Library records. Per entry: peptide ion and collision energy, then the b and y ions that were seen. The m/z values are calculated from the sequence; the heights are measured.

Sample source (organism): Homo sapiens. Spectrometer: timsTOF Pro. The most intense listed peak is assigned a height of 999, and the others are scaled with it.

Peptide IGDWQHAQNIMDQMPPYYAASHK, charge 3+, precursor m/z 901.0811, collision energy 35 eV
646.808 427 (y11++)
647.804 629 (b11++)
705.317 999 (b12++)
769.346 438 (b13++)
769.842 920 (y13++)
826.384 393 (y14++)
834.867 112 (b14++)
883.393 797 (b15++)
883.405 270 (y15++)
936.457 752 (y8)
1051.483 112 (y18++)
1130.501 292 (b19++)
1163.559 449 (b10)
1164.551 662 (y10)
1278.065 382 (b22++)
1294.600 382 (b11)

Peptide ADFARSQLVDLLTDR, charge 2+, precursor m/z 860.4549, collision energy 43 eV
334.140 999 (b3)
561.278 200 (b5)
1159.632 200 (y10)
1216.632 200 (b11)
1329.716 719 (b12)
1386.770 759 (y12)

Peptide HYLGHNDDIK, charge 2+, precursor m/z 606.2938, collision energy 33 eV
260.197 708 (y2)
301.130 963 (b2)
375.224 963 (y3)
471.235 490 (b4)
490.251 599 (y4)
604.294 999 (y5)
608.294 599 (b5)
722.337 400 (b6)
741.353 418 (y6)
798.374 654 (y7)
837.364 527 (b7)
911.458 999 (y8)
952.391 872 (b8)
1065.475 436 (b9)
1074.521 618 (y9)

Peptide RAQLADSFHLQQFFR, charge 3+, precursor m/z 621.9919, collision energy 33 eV
322.187 114 (y2)
328.180 159 (b6++)
356.204 174 (b3)
363.190 245 (y5++)
371.696 208 (b7++)
419.732 191 (y6++)
445.230 213 (b8++)
469.256 185 (y3)
469.288 57 (b4)
488.262 746 (y7++)
513.759 669 (b9++)
540.325 142 (b5)
561.796 176 (y8++)
570.301 270 (b10++)
597.314 347 (y4)
605.312 157 (y9++)
634.331 191 (b11++)
655.352 999 (b6)
662.825 128 (y10++)
698.344 134 (y11++)
698.360 242 (b12++)
725.373 518 (y5)
742.384 242 (b7)
754.886 211 (y12++)
771.894 148 (b13++)
838.457 464 (y6)
845.428 148 (b14++)
854.434 282 (y14++)
889.453 712 (b8)
975.516 191 (y7)
1026.512 37 (b9)
1139.596 71 (b10)
1209.616 37 (y9)

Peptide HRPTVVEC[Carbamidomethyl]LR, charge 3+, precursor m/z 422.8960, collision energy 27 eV
246.638 524 (b4++)
288.203 481 (y2)
294.167 999 (b2)
296.172 475 (b5++)
388.210 131 (y6++)
448.234 799 (y3)
487.260 137 (y8++)
492.268 331 (b4)
565.311 293 (y9++)
577.276 756 (y4)
591.336 643 (b5)
676.345 793 (y5)
690.405 381 (b6)
775.413 150 (y6)
819.447 231 (b7)
973.514 206 (y8)

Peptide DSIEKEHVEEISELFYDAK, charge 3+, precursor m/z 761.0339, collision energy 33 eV
316.150 153 (b3)
333.177 452 (y3)
420.198 687 (b7++)
445.193 76 (b4)
469.733 312 (b8++)
496.240 554 (y4)
534.254 554 (b9++)
543.279 242 (y9++)
573.288 395 (b5)
598.775 566 (b10++)
643.309 465 (y5)
655.317 484 (b11++)
672.322 299 (y11++)
698.833 325 (b12++)
702.330 369 (b6)
721.856 146 (y12++)
756.393 999 (y6)
763.354 356 (b13++)
790.386 153 (y13++)
819.896 337 (b14++)
839.389 395 (b7)
885.435 325 (y7)
893.431 344 (b15++)
918.954 496 (y15++)
938.458 356 (b8)
972.467 426 (y8)
974.962 293 (b16++)
983.476 350 (y16++)
1032.476 477 (b17++)
1040.018 528 (y17++)
1067.500 134 (b9)
1085.551 197 (y9)
1196.543 140 (b10)
1214.594 274 (y10)
1309.627 64 (b11)
1343.637 64 (y11)

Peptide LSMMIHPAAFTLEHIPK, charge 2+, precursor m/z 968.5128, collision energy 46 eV
244.166 505 (y2)
332.164 637 (b3)
357.250 362 (y3)
463.204 593 (b4)
494.309 263 (y4)
576.288 933 (b5)
713.347 999 (b6)
837.483 220 (y7)
881.437 274 (b8)
952.474 296 (b9)
984.551 351 (y8)
1099.543 274 (b10)
1223.678 483 (y11)
1360.737 582 (y12)
1442.717 132 (b13)
1579.776 263 (b14)

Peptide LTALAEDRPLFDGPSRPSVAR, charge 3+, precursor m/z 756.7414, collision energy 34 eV
463.762 999 (y9++)
529.309 403 (y5)
714.367 515 (b7)
870.468 253 (b8)
899.963 82 (y16++)
926.517 447 (y9)
1041.544 201 (y10)
1047.553 373 (b20++)
1080.605 75 (b10)
1342.700 194 (b12)